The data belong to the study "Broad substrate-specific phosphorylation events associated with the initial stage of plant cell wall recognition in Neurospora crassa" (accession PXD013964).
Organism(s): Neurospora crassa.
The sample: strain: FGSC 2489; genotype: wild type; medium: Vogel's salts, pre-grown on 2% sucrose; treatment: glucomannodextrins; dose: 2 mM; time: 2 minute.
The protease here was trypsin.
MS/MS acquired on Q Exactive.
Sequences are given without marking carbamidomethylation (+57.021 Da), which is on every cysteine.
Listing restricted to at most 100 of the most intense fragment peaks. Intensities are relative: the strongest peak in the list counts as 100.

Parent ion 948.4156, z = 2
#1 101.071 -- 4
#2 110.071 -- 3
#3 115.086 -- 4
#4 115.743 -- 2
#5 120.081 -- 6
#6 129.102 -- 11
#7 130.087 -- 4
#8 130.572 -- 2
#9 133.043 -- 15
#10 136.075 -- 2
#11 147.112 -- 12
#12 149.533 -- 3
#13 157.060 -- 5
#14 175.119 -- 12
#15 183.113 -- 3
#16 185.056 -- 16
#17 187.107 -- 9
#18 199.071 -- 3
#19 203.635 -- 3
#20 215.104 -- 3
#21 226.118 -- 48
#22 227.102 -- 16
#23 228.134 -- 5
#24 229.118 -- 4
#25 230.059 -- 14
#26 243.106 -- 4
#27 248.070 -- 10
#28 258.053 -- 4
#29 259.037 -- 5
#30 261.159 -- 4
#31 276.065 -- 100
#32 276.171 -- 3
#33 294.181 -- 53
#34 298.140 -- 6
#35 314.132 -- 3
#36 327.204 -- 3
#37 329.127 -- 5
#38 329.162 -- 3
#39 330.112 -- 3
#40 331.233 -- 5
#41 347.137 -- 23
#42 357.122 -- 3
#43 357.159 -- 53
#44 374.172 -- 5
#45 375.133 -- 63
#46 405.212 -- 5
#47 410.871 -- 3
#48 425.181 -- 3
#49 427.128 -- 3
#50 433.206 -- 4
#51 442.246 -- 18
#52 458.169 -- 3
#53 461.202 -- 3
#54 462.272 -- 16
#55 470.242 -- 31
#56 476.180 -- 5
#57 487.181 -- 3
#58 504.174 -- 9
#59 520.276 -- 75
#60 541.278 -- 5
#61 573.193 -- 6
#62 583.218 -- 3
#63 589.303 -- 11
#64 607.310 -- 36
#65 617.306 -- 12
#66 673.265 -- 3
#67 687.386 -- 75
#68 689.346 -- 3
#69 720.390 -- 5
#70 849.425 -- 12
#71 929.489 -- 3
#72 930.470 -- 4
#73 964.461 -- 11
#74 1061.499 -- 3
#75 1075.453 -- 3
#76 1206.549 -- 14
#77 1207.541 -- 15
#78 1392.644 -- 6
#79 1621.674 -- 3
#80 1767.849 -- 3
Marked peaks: 101.071 [immonium Q], 120.081 [immonium F], 129.102 [y(1)-H2O], 130.087 [y(1)-NH3], 133.043 [a(1)], 147.112 [y(1)], 187.107 [internal-SV], 215.104 [internal-DV], 227.102 [internal-PE], 229.118 [internal-VE], 243.106 [internal-NQ], 248.070 [a(2)], 258.053 [b(2)-H2O], 276.065 [b(2)], 276.171 [y(2)-H2O], 294.181 [y(2)], 314.132 [internal-SPE], 347.137 [a(3)], 357.122 [b(3)-H2O], 374.172 [internal-PEF], 375.133 [b(3)], 405.212 [y(3)-H2O], 461.202 [internal-SPEF], 476.180 [a(4)], 487.181 [internal-NQDE], 504.174 [b(4)], 520.276 [y(4)], 573.193 [b(5)-H2O], 589.303 [y(5)-H2O], 607.310 [y(5)], 720.390 [y(6)], 849.425 [y(7)], 964.461 [y(8)], 1206.549 [y(10)], 1392.644 [y(12)]
Top hit: CDVESVNQDELSPEFK (99%)
Chemical formula: C79H122N20O32S
Mass error: -4.7 ppm
Intensity explained: 57%
Protein: DUF8032 domain-containing protein (NCU02644, V5IQU8)
Location: 304-319
Taxon: Neurospora crassa
Observed mass: 1894.817 Da
Stretches of unproven order: C1-D2, S5-V6, N7-Q8, P13-E14